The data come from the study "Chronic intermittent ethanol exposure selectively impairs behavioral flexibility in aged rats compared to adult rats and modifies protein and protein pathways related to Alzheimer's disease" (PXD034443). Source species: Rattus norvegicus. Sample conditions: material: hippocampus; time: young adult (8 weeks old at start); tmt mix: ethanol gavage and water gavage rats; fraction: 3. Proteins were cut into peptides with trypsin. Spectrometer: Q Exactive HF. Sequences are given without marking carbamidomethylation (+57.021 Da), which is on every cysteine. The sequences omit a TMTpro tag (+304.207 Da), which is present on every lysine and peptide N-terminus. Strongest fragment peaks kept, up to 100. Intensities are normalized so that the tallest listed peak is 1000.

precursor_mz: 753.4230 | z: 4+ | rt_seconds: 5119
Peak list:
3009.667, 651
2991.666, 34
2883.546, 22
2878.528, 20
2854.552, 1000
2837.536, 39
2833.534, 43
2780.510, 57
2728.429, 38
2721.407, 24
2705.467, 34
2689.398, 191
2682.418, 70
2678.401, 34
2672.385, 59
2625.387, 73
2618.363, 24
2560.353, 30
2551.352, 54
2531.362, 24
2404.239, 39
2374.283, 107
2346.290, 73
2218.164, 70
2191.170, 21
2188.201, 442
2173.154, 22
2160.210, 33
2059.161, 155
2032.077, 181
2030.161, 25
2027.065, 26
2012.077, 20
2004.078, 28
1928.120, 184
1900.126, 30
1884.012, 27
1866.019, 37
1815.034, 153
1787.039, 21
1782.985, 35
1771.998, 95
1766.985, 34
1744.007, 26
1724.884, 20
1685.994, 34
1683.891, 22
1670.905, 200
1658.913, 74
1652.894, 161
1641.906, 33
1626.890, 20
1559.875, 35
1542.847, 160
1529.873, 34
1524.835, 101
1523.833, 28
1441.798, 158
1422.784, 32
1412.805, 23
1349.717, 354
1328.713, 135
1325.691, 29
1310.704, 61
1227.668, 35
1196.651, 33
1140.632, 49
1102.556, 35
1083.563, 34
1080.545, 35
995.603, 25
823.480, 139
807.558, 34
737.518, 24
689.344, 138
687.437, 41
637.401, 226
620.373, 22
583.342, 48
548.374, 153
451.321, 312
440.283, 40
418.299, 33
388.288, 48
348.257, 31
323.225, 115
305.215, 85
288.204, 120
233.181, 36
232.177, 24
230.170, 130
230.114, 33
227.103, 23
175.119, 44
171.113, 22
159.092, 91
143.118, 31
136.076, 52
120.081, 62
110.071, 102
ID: KEEEKEELMEWWK
Confidence: confident, 99%
Lower-ranked matches: none close
Modified residues: only the fixed ones
Elemental formula: C113[13C]28H220N22[15N]8O38S
Monoisotopic mass: 3009.6628 Da
Mass error: +0.0 ppm
Matched intensity: 26%
Cleavages seen: 9 of 12
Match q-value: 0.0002
Protein match: Carboxypeptidase E (Cpe, P15087)
Residues: 456-468
Precursor neutral mass: 3009.663 Da
Matched peaks: y1 +K at 451.32 | y2 +W at 637.40 | y3 +W at 823.48 | y5 +ME at 1083.56 | y6 +L at 1196.65 | y7 +E at 1325.69 | b1 +K at 737.52 | b3 +EE at 995.60 | b6 +EKE at 1685.99 | b7 +E at 1815.03 | b8 +L at 1928.12 | b9 +M at 2059.16 | b10 +E at 2188.20 | b11 +W at 2374.28 | b12 +W at 2560.35 | y2-NH3 at 620.37 | a7 at 1787.04 | a8 at 1900.13 | a10 at 2160.21 | a11 at 2346.29 | immonium W at 159.09 | cleaved tag at 305.22